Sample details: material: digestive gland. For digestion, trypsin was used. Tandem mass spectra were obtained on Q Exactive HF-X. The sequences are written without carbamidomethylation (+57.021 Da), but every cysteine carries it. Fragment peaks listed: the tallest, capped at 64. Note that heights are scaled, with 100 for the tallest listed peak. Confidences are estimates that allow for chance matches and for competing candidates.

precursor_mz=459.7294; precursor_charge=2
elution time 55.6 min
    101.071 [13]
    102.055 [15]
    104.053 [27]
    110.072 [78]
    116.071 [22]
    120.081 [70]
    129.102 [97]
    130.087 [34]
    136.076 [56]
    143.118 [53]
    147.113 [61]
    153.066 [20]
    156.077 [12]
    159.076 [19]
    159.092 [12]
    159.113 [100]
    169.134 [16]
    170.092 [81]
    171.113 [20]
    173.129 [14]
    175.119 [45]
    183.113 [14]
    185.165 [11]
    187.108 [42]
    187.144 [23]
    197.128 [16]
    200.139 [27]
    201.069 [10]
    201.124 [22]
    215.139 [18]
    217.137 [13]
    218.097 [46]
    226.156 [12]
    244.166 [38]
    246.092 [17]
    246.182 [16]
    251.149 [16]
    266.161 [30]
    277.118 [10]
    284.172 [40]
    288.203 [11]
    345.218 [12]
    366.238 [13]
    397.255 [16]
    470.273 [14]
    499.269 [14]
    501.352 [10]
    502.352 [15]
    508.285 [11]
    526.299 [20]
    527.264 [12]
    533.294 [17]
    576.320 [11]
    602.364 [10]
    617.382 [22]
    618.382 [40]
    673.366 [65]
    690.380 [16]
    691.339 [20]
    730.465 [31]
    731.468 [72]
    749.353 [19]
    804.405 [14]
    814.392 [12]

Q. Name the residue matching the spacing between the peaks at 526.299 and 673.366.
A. With a residue mass of 147.068, phenylalanine (F) matches the gap of 147.067.

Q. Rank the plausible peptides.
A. NMFELHK [secure, 99%]

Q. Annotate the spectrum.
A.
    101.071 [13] [unassigned]
    102.055 [15] [Imm-E]
    104.053 [27] [Imm-M]
    110.072 [78] [Imm-H]
    116.071 [22] [unassigned]
    120.081 [70] [Imm-F]
    129.102 [97] [y_1-H2O+]
    130.087 [34] [y_1-NH3+]
    136.076 [56] [unassigned]
    143.118 [53] [unassigned]
    147.113 [61] [y_1+]
    153.066 [20] [unassigned]
    156.077 [12] [unassigned]
    159.076 [19] [unassigned]
    159.092 [12] [unassigned]
    159.113 [100] [unassigned]
    169.134 [16] [unassigned]
    170.092 [81] [unassigned]
    171.113 [20] [unassigned]
    173.129 [14] [unassigned]
    175.119 [45] [unassigned]
    183.113 [14] [unassigned]
    185.165 [11] [unassigned]
    187.108 [42] [unassigned]
    187.144 [23] [unassigned]
    197.128 [16] [unassigned]
    200.139 [27] [unassigned]
    201.069 [10] [unassigned]
    201.124 [22] [unassigned]
    215.139 [18] [unassigned]
    217.137 [13] [unassigned]
    218.097 [46] [a_2+]
    226.156 [12] [unassigned]
    244.166 [38] [unassigned]
    246.092 [17] [b_2+]
    246.182 [16] [unassigned]
    251.149 [16] [unassigned]
    266.161 [30] [y_2-H2O+]
    277.118 [10] [unassigned]
    284.172 [40] [y_2+]
    288.203 [11] [unassigned]
    345.218 [12] [unassigned]
    366.238 [13] [unassigned]
    397.255 [16] [y_3+]
    470.273 [14] [unassigned]
    499.269 [14] [unassigned]
    501.352 [10] [unassigned]
    502.352 [15] [unassigned]
    508.285 [11] [y_4-H2O+]
    526.299 [20] [y_4+]
    527.264 [12] [internal FELH]
    533.294 [17] [unassigned]
    576.320 [11] [unassigned]
    602.364 [10] [unassigned]
    617.382 [22] [unassigned]
    618.382 [40] [unassigned]
    673.366 [65] [y_5+]
    690.380 [16] [unassigned]
    691.339 [20] [unassigned]
    730.465 [31] [unassigned]
    731.468 [72] [unassigned]
    749.353 [19] [unassigned]
    804.405 [14] [y_6+]
    814.392 [12] [unassigned]

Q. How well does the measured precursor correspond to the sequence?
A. Against the calculated m/z of 459.7287, the error is +1.4 ppm.

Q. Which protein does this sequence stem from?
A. Eukaryotic translation initiation factor 3 subunit F (DPMN_113388, A0A9D4KHF3, Dreissena polymorpha), residues 70 to 76.

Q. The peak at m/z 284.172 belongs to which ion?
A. m/z 284.172: y_2+, the last 2 residues (HK), charge 1+.